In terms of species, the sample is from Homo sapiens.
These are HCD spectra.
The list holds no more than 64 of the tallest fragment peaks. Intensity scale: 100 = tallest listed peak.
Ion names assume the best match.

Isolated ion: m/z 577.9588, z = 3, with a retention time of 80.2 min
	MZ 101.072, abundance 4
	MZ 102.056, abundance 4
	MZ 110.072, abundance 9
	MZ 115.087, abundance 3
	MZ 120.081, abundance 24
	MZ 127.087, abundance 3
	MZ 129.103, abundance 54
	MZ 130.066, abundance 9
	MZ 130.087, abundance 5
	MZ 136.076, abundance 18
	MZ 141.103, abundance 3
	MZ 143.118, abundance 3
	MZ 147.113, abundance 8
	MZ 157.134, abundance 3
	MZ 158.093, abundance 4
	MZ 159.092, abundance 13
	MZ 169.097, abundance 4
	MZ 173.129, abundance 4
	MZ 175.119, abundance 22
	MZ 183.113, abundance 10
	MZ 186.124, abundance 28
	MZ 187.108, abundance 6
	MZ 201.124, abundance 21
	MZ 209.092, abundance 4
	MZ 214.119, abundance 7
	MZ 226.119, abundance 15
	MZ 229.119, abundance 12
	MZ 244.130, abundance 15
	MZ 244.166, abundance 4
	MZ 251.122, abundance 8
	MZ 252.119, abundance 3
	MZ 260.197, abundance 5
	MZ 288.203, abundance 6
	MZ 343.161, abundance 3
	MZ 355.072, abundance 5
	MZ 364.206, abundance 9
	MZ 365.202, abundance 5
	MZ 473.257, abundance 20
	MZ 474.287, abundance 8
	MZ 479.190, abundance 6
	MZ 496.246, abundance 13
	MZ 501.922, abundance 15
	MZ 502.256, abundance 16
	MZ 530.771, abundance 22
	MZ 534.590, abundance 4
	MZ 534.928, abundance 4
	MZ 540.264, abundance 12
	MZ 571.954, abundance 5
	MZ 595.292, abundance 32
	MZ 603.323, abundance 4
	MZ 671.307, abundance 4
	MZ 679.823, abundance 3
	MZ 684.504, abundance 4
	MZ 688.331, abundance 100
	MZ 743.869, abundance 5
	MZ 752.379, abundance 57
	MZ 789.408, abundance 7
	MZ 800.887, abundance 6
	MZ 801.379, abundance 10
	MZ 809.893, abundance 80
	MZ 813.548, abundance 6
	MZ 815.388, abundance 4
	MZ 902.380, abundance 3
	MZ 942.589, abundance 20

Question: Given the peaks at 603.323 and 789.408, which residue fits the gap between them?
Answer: Measured gap 186.085 versus residue mass 186.079: a match to tryptophan (W).

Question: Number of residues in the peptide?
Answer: Its length is 12 residues.

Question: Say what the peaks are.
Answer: 175.12 = y1 +R; 288.20 = y2 +L; 474.29 = y3 +W; 603.32 = y4 +E; 789.41 = y5 +W; 473.26 = y6^2+ +R; 530.77 = y7^2+ +D; 595.29 = y8^2+ +E; 688.33 = y9^2+ +W; 752.38 = y10^2+ +K; 501.92 = y10^3+; 809.89 = y11^2+ +D; 540.26 = y11^3+; 229.12 = b2 +ID; 158.09 = y1-17; 679.82 = y9-17^2+; 743.87 = y10-17^2+; 800.89 = y11-18^2+; 801.38 = y11-17^2+; 201.12 = a2; 571.95 = precursor-18^3+; 244.13 = DK internal; 102.06 = imm E; 159.09 = imm W; 502.26 = y10^3+ M+1

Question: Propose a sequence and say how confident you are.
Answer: IDKWEDRWEWLR
Conf.: secure, 99%